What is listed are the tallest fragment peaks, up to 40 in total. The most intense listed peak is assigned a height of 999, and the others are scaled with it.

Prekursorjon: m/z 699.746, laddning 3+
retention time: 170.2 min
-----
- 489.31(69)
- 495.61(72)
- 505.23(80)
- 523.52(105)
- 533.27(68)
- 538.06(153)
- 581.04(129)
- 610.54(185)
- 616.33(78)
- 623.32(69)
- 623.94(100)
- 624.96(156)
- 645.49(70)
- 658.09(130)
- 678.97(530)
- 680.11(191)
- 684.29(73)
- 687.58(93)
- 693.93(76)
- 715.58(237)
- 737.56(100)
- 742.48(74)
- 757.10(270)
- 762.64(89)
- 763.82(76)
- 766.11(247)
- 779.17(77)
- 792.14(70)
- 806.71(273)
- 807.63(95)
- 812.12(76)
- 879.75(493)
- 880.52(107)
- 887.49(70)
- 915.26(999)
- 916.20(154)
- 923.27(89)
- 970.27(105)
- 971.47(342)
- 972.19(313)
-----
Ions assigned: 523.52 -> b5(2+), 623.32 -> b7(2+) +TV, 715.58 -> b9(2+) +LA, 766.11 -> b10(2+) +T, 879.75 -> b12(2+) +VQ, 915.26 -> b13(2+) +A, 971.47 -> b14(2+) +L, 757.10 -> b10-H2O(2+), 806.71 -> b11-H2O(2+), 693.93 -> p-H2O(3+)
Hits:
#1 (tmt)-LSK(tmt)EETVLATVQALH (probable)
Formula: C88[13C]8H163N21[15N]2O28; Monoisotopic mass: 2096.2247 Da; Matched intensity: 46%; Bonds covered: 7 of 14; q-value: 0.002; Protein match: Dolichyl-diphosphooligosaccharide--protein glycosyltransferase subunit 2 (Rpn2, P25235); Location: 152-166; Protein's organism: Rattus norvegicus; Observed mass: 2096.216 Da

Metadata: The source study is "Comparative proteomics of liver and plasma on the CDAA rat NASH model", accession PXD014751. The sample was taken from Rattus norvegicus. Sample conditions: strain: Han Wistar (RjHan:WI); time: 12 weeks on diet; diet: CDAA and CSAA animals mixed in one TMT plex. The protease here was trypsin. Acquired on Orbitrap Fusion Lumos with CID. Fragments were measured at unit resolution, so match them within 0.5 m/z.